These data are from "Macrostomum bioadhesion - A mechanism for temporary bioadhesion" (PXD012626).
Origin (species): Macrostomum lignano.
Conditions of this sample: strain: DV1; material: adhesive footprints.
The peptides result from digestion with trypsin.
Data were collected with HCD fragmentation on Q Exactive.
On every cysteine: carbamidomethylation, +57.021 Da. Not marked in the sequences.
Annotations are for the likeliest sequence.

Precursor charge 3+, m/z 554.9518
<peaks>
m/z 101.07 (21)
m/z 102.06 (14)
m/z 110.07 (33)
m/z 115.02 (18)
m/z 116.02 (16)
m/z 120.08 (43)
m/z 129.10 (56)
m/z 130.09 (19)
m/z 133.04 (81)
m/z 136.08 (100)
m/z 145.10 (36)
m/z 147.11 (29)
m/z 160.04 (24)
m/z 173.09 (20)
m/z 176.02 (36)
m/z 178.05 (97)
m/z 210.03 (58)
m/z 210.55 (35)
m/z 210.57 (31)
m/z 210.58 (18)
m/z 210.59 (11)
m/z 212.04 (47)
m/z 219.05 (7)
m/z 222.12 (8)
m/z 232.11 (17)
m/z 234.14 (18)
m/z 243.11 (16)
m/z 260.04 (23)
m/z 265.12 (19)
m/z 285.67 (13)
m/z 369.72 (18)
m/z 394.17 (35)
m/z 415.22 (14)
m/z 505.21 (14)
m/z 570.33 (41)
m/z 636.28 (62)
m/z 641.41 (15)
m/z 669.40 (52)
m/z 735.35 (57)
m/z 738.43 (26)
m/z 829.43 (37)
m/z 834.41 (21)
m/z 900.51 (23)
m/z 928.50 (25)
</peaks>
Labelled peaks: 147.11 [y1] | 234.14 [y2] | 394.17 [y3] | 636.28 [y5] | 735.35 [y6] | 834.41 [y7] | 173.09 [b2] | 570.33 [b6] | 285.67 [b6²⁺] | 669.40 [b7] | 829.43 [b8] | 415.22 [b8²⁺] | 928.50 [b9] | 129.10 [y1-H2O] | 130.09 [y1-NH3] | 505.21 [y4-NH3] | 145.10 [a2] | 641.41 [a7] | 900.51 [a9] | 101.07 [immonium Q] | 133.04 [immonium C(cam)]
Top candidate: TAVRAAVCVVNQCSK, 99%
PTMs: only the fixed ones | Precursor error: -0.3 ppm | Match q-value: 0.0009 | Measured neutral mass: 1661.834 Da | Residues the ladder does not order: T1-A2, V3-A6, N11-Q12